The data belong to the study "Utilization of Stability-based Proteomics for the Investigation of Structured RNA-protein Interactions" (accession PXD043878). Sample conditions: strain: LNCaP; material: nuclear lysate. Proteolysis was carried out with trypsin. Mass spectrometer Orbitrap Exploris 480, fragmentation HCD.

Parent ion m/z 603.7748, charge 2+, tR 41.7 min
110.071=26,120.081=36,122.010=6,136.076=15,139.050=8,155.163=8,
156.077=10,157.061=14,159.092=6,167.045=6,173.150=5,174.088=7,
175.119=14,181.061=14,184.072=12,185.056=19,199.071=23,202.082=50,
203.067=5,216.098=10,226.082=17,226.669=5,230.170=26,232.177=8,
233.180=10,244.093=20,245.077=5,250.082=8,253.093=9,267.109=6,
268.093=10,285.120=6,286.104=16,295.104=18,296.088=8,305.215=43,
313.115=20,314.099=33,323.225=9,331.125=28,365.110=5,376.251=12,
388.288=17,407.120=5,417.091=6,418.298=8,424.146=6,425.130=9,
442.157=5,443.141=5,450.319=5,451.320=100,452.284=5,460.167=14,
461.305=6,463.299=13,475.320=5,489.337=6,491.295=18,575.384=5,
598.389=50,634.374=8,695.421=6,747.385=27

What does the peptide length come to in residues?
It contains 7 residues.

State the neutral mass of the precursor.
Mass (neutral) 1205.535 Da, computed as (m/z − 1.00728) × 2.

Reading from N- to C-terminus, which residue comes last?
K = lysine.

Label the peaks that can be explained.
* 451.320 = y1
* 598.389 = y2
* 747.385 = y3
* 331.125 = b3
* 460.167 = b4
* 199.071 = b2-18
* 313.115 = b3-18
* 314.099 = b3-17
* 442.157 = b4-18
* 443.141 = b4-17
* 120.081 = F immonium
* 305.215 = cleaved tag

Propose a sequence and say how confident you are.
[+42.0106]-SSNEC[+45.9877]FK[+304.2071]
Confidence: 95%
Next best: none

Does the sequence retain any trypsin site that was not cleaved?
None.

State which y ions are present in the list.
y1, y2 and y3.